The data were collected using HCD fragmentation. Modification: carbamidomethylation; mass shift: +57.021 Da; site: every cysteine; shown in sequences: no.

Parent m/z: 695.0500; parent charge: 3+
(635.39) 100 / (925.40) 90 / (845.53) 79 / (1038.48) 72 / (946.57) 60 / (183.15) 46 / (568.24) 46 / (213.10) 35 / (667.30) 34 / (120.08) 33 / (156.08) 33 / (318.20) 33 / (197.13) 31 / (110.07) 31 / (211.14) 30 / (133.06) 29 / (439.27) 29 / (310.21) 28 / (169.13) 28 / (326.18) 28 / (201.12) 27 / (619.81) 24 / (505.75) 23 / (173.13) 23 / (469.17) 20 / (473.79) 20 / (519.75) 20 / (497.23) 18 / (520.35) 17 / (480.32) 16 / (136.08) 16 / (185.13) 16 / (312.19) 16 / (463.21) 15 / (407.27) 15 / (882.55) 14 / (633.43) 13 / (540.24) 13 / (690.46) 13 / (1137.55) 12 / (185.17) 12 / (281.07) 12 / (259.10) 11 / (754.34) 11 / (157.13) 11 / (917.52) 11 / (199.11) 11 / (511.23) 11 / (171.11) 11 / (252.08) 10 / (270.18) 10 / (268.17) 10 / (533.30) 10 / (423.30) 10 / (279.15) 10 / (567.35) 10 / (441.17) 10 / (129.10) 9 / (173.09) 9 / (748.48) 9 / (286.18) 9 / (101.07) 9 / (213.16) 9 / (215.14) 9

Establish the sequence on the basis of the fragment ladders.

The 3+ precursor at m/z 695.0500 corresponds to a neutral mass of 2082.128 Da.

y series, reading in from the C-terminus, initial value water plus a proton (19.018):
y1 156.08: +137.06 = H
y2 213.10: +57.02 = G
y3 326.18: +113.08 = L/I
y4 439.27: +113.09 = L/I
y6 635.39: +196.12 = a gap (could be P + V, in either order)
y7 748.48: +113.09 = L/I
y8 845.53: +97.05 = P
y9 946.57: +101.04 = T
Spacing between the final y ion and MH+: 1136.57 = a stretch that the mass alone does not identify

b ladder (N-terminus first), start = proton (1.007):
b? 469.17: +468.16 = a stretch that the mass alone does not identify
b? 568.24: +99.07 = V
b? 667.30: +99.06 = V
b? 754.34: +87.04 = S
b? 925.40: +171.06 = a gap (could be G + N, in either order)
b? 1038.48: +113.08 = L/I
b? 1137.55: +99.07 = V

Together the steps give <gap 468.16>VVS<gap 171.06>LVTPL<gap 196.12>LLGH, with each open stretch written as its mass. L stands for leucine or isoleucine, which have the same mass.

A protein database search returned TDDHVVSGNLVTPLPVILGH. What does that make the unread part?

The gap of 468.16 is TDDH, calculated 468.160.
The gap of 171.06 is GN, calculated 171.064.
The gap of 196.12 is PV, calculated 196.121.
Peptide mass: 2082.111 Da (calculated).

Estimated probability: 90%
Explained peaks:
- 110.07: imm(H)
- 156.08: y_1
- 169.13: int. PV-CO
- 171.11: int. LG
- 173.13: int. VT-CO
- 183.15: int. PL-CO
- 185.17: int. LV-CO
- 197.13: int. PV
- 199.11: int. TP
- 201.12: int. VT
- 211.14: int. PL
- 213.10: y_2
- 213.16: int. LV
- 259.10: int. SGN
- 268.17: int. VVS-H2O
- 286.18: int. VVS
- 310.21: int. LPV
- 312.19: int. TPL
- 318.20: y_6++
- 326.18: y_3
- 407.27: int. PLPV
- 423.30: int. LPVI
- 439.27: y_4
- 441.17: a_4
- 463.21: b_9++
- 469.17: b_4
- 473.79: y_9++
- 480.32: int. PVILG
- 511.23: b_10-NH3++
- 519.75: b_10++
- 520.35: int. PLPVI
- 540.24: a_5
- 568.24: b_5
- 619.81: b_12++
- 633.43: int. PLPVIL
- 635.39: y_6
- 667.30: b_6
- 748.48: y_7
- 754.34: b_7
- 845.53: y_8
- 925.40: b_9
- 946.57: y_9
- 1038.48: b_10
- 1137.55: b_11